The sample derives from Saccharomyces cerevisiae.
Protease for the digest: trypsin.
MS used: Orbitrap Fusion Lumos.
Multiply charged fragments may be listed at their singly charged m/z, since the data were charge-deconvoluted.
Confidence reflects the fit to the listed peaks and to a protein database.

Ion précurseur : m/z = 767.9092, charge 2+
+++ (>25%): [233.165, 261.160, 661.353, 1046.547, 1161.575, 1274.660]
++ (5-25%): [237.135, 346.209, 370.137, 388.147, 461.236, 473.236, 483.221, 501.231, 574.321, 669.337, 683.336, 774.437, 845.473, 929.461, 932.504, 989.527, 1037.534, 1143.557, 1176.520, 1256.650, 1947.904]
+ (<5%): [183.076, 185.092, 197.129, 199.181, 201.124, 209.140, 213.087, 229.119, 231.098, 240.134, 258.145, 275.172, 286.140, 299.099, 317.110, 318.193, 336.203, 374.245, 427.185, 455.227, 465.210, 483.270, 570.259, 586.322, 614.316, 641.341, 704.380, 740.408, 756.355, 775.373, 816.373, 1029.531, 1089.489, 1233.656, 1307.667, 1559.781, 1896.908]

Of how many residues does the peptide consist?
A total of 15 residues.

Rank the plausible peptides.
FILN(deam)GGSAISIDAQK (prob. 0.99)

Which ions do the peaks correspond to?
201.124 [int IS], 229.119 [int LN(deam)], 233.165 [a2], 258.145 [y2-NH3], 261.160 [b2], 275.172 [y2], 286.140 [int LN(deam)G], 317.110 [int N(deam)GGS], 346.209 [y3], 374.245 [b3], 461.236 [y4], 574.321 [y5], 661.353 [y6], 774.437 [y7], 845.473 [y8], 932.504 [y9], 989.527 [y10], 1029.531 [y11-NH3], 1046.547 [y11], 1143.557 [y12-H2O], 1161.575 [y12], 1256.650 [y13-H2O], 1274.660 [y13]

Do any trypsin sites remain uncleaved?
No, none.